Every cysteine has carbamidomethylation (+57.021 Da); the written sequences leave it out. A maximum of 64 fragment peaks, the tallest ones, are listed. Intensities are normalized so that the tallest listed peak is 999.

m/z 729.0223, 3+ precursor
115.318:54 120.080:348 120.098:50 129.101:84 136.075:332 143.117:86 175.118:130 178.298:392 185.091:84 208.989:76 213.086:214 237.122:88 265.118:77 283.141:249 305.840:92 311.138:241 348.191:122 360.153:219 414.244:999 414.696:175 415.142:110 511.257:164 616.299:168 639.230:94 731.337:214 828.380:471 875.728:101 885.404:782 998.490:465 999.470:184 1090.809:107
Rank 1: FYYLAAPDFVLGPDSDPAAR
Confidence in the match: 90%
Chemical formula: C103H145N23O30
Calculated mass: 2184.0528 Da
Bonds covered: 8 of 19
Measured neutral mass: 2184.045 Da
Stretches of unproven order: F1-Y2, Y3-V10, S15-D16, P17-A19
Matched peaks:
F immonium	120.080
Y immonium	136.075
y1+	175.118
int(PD-CO)	185.091
int(PD)	213.086
a2+	283.141
b2+	311.138
int(YLA)	348.191
int(PDF)	360.153
y4+	414.244
y8++	414.696
int(PDSD)	415.142
y5-H2O+	511.257
y6+	616.299
y7+	731.337
y8+	828.380
y9+	885.404
y10+	998.490

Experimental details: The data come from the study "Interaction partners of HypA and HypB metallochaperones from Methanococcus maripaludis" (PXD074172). The sample material stems from Methanococcus maripaludis. The study identifies proteins that interact with the nickel metallochaperones HypA and HypB in the methanogen Methanococcus maripaludis. Strep-tagged HypA or HypB was overexpressed in M. maripaludis and affinity purified, and co-purifying proteins were identified by LC-MS/MS. Strep-tagged bait proteins purified on Strep-Tactin resin; bait-containing fractions combined and processed (some as gel bands); LC-MS/MS on Orbitrap Fusion Lumos. Sample details: material: Strep-Tactin affinity-purified protein complexes. Cleaved with trypsin. Data were collected on Orbitrap Fusion Lumos.